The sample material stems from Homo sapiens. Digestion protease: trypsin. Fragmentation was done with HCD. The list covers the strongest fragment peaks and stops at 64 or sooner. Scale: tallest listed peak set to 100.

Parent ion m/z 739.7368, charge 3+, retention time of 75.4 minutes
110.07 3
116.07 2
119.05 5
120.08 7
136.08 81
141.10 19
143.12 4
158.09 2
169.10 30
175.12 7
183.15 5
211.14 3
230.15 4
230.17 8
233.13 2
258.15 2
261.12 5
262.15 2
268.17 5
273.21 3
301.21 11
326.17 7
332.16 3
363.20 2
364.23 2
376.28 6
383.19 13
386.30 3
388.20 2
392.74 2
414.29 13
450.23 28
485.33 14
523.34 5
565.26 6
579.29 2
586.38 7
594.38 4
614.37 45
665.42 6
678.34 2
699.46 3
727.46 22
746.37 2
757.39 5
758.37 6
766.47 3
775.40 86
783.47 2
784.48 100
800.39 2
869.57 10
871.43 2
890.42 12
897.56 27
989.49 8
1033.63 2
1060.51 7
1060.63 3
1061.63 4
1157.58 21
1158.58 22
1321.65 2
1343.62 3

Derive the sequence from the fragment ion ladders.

The precursor appears at m/z 739.7368 with charge 3+; its neutral mass is 2216.189 Da.

y ladder from the C-terminus, baseline water + proton = 19.018:
y1 175.12: +156.10 = R
y2 262.15: +87.03 = S
y3 363.20: +101.05 = T
y4 450.23: +87.03 = S
y5 565.26: +115.03 = D
y6 678.34: +113.08 = L/I
y7 775.40: +97.06 = P
y8 890.42: +115.02 = D
y9 989.49: +99.07 = V
y11 1157.58: +168.09 = a gap that fits A + P (order open)
The last y ion falls 1059.62 short of MH+, which corresponds to unidentified residues

b series (read from the N-terminus; start 1.007, a proton):
b1 301.21: +300.20 = A with the terminal +229.16
b2 414.29: +113.08 = L/I
b3 485.33: +71.04 = A
b4 614.37: +129.04 = E
b5 727.46: +113.09 = L/I
b6 784.48: +57.02 = G
b7 897.56: +113.08 = L/I
b8 1060.63: +163.07 = Y

That gives (+229.16)-ALAELGLY[gap 168.09]VDPLDSTSR; these steps do not settle the rest. Read L as L or I.

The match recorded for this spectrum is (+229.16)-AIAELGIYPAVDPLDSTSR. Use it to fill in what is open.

168.09 Da is PA, whose residues add up to 168.090.
The whole peptide comes to 2216.189 Da, against 2216.189 measured.

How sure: 0.99
Peak annotations: 784.48 b6 | 775.40 y7 | 136.08 Y immonium | 614.37 b4 | 169.10 int. PA | 450.23 y4 | 897.56 b7 | 1158.58 y11 isotope | 727.46 b5 | 1157.58 y11 | 141.10 int. PA-CO | 485.33 b3 | 383.19 int. PAVD | 414.29 b2 | 890.42 y8 | 301.21 b1 | 869.57 a7 | 989.49 y9 | 230.17 cleaved tag | 175.12 y1 | 586.38 a4 | 326.17 int. DPL | 565.26 y5 | 758.37 y7-NH3 | 183.15 int. PL-CO | 268.17 int. PAV | 261.12 int. YP | 757.39 y7-H2O | 1061.63 b8 isotope | 332.16 int. YPA | 211.14 int. PL | 699.46 a5 | 1060.63 b8 | 386.30 a2 | 273.21 a1 | 766.47 b6-H2O | 233.13 int. YP-CO | 388.20 y7^2 | 363.20 y3 | 678.34 y6 | 579.29 y11^2 | 262.15 y2 | 158.09 y1-NH3